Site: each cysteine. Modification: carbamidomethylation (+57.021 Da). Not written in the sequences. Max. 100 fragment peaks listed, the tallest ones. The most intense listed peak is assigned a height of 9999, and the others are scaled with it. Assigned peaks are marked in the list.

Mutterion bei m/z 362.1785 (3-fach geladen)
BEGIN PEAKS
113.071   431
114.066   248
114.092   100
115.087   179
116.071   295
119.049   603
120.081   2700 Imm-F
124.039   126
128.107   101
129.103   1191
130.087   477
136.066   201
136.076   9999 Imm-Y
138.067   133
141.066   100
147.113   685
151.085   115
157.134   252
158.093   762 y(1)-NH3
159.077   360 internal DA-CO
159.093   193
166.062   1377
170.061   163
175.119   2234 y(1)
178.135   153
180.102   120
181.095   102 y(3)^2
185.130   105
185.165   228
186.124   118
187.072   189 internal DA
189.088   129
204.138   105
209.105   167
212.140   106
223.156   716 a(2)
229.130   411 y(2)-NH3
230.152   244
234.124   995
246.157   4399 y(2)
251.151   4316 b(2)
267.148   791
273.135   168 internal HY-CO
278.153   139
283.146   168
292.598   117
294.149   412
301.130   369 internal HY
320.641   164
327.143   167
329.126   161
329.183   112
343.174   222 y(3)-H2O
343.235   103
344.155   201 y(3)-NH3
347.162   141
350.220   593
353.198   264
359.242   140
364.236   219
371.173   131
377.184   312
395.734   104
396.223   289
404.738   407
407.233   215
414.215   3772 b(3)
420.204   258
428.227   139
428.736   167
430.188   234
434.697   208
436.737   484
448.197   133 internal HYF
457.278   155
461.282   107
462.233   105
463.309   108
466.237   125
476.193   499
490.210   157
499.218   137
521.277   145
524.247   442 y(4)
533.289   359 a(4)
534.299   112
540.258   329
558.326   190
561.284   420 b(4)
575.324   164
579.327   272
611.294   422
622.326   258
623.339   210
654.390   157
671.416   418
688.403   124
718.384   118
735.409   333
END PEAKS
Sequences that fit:
#1 IHYFYDAR (secure, 99%)
PTMs: none
Chemical formula: C52H69N13O13
Calculated monoisotopic mass: 1083.5138 Da
Precursor error: -0.1 ppm
Matched intensity: 61%
From protein: unspecific monooxygenase (CYP9G3, B1AAB3)
Protein positions: 24-31
Probable second peptide in the scan: VIHLTNLM[Oxidation]K/3 at m/z 362.21, with y(1) 147.113, y(2) 294.149, b(3) 350.220, y(3) 407.233, y(4) 521.277, y(5) 622.326, y(6) 735.409

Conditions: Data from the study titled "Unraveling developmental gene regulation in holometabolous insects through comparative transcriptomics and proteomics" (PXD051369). The biological source of the sample is Bombyx mori. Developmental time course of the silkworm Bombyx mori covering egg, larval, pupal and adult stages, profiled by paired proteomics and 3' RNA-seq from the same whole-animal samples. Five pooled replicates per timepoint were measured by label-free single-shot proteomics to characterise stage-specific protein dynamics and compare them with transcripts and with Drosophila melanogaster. Sample conditions: material: whole animal; time: pupa, day 3 post-pupation; stage: pupa. The peptides come from proteins digested with trypsin. Fragmentation: HCD; instrument: Orbitrap Exploris 480.